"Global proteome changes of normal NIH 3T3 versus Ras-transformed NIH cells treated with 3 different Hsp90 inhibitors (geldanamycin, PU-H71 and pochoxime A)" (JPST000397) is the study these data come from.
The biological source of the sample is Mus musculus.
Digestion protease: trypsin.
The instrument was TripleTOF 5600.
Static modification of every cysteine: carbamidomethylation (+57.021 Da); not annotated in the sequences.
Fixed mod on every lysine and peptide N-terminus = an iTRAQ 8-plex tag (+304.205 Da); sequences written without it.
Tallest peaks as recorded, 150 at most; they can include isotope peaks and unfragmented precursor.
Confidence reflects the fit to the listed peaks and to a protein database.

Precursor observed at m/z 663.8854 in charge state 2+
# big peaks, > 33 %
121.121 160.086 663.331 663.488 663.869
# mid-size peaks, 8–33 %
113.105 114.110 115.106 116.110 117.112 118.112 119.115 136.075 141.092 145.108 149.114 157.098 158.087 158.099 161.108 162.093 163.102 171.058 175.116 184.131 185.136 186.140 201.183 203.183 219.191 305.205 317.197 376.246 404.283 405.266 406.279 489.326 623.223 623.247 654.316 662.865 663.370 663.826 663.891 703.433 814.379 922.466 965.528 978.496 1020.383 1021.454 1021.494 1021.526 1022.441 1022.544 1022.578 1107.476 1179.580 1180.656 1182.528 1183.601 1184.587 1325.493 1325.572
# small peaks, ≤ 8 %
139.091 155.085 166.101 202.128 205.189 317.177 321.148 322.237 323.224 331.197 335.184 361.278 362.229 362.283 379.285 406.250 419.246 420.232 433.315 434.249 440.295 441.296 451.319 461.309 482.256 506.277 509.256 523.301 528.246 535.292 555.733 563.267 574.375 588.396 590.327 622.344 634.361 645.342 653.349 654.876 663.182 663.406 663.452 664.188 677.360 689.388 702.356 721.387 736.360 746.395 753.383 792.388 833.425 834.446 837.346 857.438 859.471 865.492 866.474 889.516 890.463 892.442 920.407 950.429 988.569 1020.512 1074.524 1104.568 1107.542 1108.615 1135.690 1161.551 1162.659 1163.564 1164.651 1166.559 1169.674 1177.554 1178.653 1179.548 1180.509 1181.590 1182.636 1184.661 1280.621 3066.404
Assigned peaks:
ion	m/z
tag reporter	121.12
y1	175.12
tag reporter	114.11
tag reporter	117.11
tag reporter	118.11
tag reporter	119.12
tag reporter	116.11
tag reporter	115.11
tag reporter	113.11
Y immonium	136.08
y8	965.53
b1	362.23
b2	461.31
y7	866.47
b3	574.38
y6	753.38
y5	590.33
a2	433.32
y6-NH3	736.36
precursor-H2O++	654.88
b5	865.49
Top hit: GVLYQTVSR (90%)
Mods: only the fixed ones
Chemical formula: C52[13C]7H99N16[15N]O17
Theoretical neutral mass: 1325.7610 Da
Explained intensity: 17%
Backbone bonds with an ion: 6 of 8
From protein: Collagen alpha-1(VI) chain (Col6a1, Q04857)
Position in protein: 1012-1020
Taxon: Mus musculus
Precursor neutral mass: 1325.756 Da
Order taken from the database: T6-S8